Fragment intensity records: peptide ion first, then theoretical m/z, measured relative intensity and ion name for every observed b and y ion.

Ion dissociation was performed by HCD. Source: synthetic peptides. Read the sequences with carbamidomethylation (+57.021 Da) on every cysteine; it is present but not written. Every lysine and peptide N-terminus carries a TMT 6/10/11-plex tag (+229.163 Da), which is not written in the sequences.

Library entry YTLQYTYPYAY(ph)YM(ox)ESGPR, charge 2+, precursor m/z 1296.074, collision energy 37
175.119;8.00%(y1) 272.172;15.00%(y2) 329.193;23.00%(y3) 393.234;66.02%(b1)
416.225;50.00%(y4) 494.281;79.00%(b2) 545.268;13.00%(y5) 607.365;56.98%(b3)
735.424;100.00%(b4) 898.487;45.00%(b5) 999.535;43.99%(b6) 1162.598;29.00%(b7)
1422.714;5.00%(b9) 1429.549;4.00%(y11) 1493.751;3.00%(b10) 1592.613;2.00%(y12)

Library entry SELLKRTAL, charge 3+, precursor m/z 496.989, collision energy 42
132.102;26.00%(y1) 203.139;11.00%(y2) 317.202;18.01%(b1) 409.276;6.00%(y5^2)
446.245;100.00%(b2) 460.288;11.00%(y4) 465.819;20.00%(y6^2) 515.339;66.02%(b5^2)
522.361;27.00%(y7^2) 559.329;83.01%(b3) 586.882;15.00%(y8^2) 643.913;8.00%(b7^2)
672.413;27.00%(b4) 817.546;5.00%(y5)

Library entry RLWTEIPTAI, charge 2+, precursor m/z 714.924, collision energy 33
132.102;12.00%(y1) 203.139;21.00%(y2) 304.187;10.00%(y3) 386.271;4.00%(b1)
401.239;89.99%(y4) 458.266;89.01%(b5^2) 514.324;7.00%(y5) 514.808;66.99%(b6^2)
563.335;42.99%(b7^2) 613.858;100.00%(b8^2) 649.377;72.02%(b9^2) 915.525;81.98%(b5)
1028.609;87.01%(b6) 1226.709;6.00%(b8) 1297.747;4.00%(b9)

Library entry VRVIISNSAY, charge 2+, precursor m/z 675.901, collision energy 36
182.081;36.01%(y1) 253.118;12.00%(y2) 329.239;3.00%(b1) 340.150;2.00%(y3)
405.792;8.00%(b5^2) 449.308;15.00%(b6^2) 485.340;4.00%(b2) 506.329;71.00%(b7^2)
549.845;100.00%(b8^2) 584.408;4.00%(b3) 585.364;36.01%(b9^2) 697.492;10.00%(b4)
810.576;11.00%(b5) 897.608;11.00%(b6) 1011.651;23.00%(b7) 1022.563;2.00%(y9)
1098.683;14.00%(b8) 1169.720;6.00%(b9)

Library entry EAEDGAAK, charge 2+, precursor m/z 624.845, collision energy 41
359.213;52.98%(b1) 376.276;46.00%(y1) 430.250;16.00%(b2) 447.313;43.99%(y2)
518.350;18.99%(y3) 575.371;100.00%(y4) 674.319;97.02%(b4) 690.398;22.00%(y5)
731.341;37.01%(b5) 802.378;52.00%(b6) 873.415;13.00%(b7) 890.478;49.00%(y7)

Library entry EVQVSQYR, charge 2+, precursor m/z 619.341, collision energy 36
175.119;62.01%(y1) 338.182;10.00%(y2) 359.213;62.01%(b1) 458.281;37.99%(b2)
466.241;7.00%(y3) 553.273;18.99%(y4) 586.340;100.00%(b3) 652.341;18.99%(y5)
685.408;58.01%(b4) 772.440;39.99%(b5) 780.400;32.01%(y6) 879.468;68.02%(y7)
900.499;48.00%(b6) 1063.562;21.00%(b7)

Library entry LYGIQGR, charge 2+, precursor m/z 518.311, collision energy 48
175.119;54.00%(y1) 232.140;18.01%(y2) 343.254;56.98%(b1) 360.199;12.00%(y3)
473.283;4.00%(y4) 506.318;45.00%(b2) 530.305;15.00%(y5) 563.339;100.00%(b3)
693.368;16.00%(y6) 804.482;1.00%(b5)

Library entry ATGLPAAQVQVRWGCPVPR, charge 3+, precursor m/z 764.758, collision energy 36
175.119;100.00%(y1) 272.172;28.56%(y2) 301.207;57.13%(b1) 402.255;28.56%(b2)
459.276;14.28%(b3) 468.293;14.28%(y4) 572.361;85.69%(b4) 711.425;42.85%(b12^2)
740.450;28.56%(b6) 811.488;28.56%(b7) 860.957;42.85%(y15^2) 871.424;28.56%(y7)
912.991;28.56%(b15^2) 917.499;28.56%(y16^2) 939.546;28.56%(b8) 946.010;14.28%(y17^2)
961.517;14.28%(b16^2) 996.533;28.56%(y18^2) 1011.051;14.28%(b17^2) 1038.615;28.56%(b9)
1059.578;28.56%(b18^2)

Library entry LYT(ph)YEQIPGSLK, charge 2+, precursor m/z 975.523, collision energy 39
343.254;41.99%(b1) 376.276;30.00%(y1) 489.360;9.00%(y2) 506.318;18.01%(b2)
576.392;6.00%(y3) 633.413;5.00%(y4) 730.466;100.00%(y5) 843.550;8.00%(y6)
971.609;4.00%(y7) 979.438;1.00%(b5) 1100.651;3.00%(y8) 1107.496;2.00%(b6)
1220.580;1.00%(b7) 1263.715;3.00%(y9)

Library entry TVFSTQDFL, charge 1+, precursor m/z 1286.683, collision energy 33
279.170;2.00%(y2) 331.218;62.01%(b1) 430.286;100.00%(b2) 522.256;1.00%(y4)
577.355;75.00%(b3) 623.304;1.00%(y5) 664.387;58.01%(b4) 765.434;31.01%(b5)
893.493;23.00%(b6) 1008.520;99.02%(b7) 1155.588;18.99%(b8)

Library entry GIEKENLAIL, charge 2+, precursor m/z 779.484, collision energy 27
245.186;1.00%(y2) 287.192;1.00%(b1) 400.276;2.00%(b2) 508.313;5.00%(b5^2)
529.318;3.00%(b3) 565.335;8.00%(b6^2) 621.877;23.00%(b7^2) 657.395;75.98%(b8^2)
713.937;100.00%(b9^2)

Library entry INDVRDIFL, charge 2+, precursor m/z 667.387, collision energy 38
132.102;2.00%(y1) 279.170;9.00%(y2) 343.254;26.00%(b1) 414.250;6.00%(b5^2)
457.297;9.00%(b2) 471.764;36.01%(b6^2) 528.306;6.00%(b7^2) 572.324;100.00%(b3)
601.840;8.00%(b8^2) 663.382;3.00%(y5) 671.393;12.00%(b4) 762.451;75.00%(y6)
877.478;3.00%(y7) 991.521;12.00%(y8)

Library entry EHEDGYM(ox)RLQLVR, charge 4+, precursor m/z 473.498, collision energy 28
175.119;22.50%(y1) 248.639;78.76%(b2^2) 274.187;3.75%(y2) 313.161;63.77%(b3^2)
359.213;43.75%(b1) 370.674;92.48%(b4^2) 384.550;1.25%(y9^3) 387.271;13.75%(y3)
392.761;10.00%(y6^2) 399.185;23.75%(b5^2) 421.859;2.50%(b8^3) 465.906;3.75%(y11^3)
466.279;26.25%(y7^2) 480.717;5.00%(b6^2) 496.272;100.00%(b2) 502.240;8.75%(b10^3)
511.593;3.75%(y12^3) 515.330;12.50%(y4) 539.935;3.75%(b11^3) 547.811;8.75%(y8^2)
576.321;66.26%(y9^2) 625.314;5.00%(b3) 628.414;6.25%(y5) 633.835;60.01%(y10^2)
698.356;23.75%(y11^2) 752.856;2.50%(b10^2) 797.363;2.50%(b5) 809.398;2.50%(b11^2)

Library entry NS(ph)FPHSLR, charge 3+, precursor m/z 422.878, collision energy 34
175.119;33.01%(y1) 256.651;25.00%(y4^2) 288.203;11.00%(y2) 305.177;34.01%(y5^2)
344.213;40.99%(b1) 375.235;100.00%(y3) 378.711;1.00%(y6^2) 511.211;2.00%(b2)
512.294;91.99%(y4) 609.347;58.98%(y5)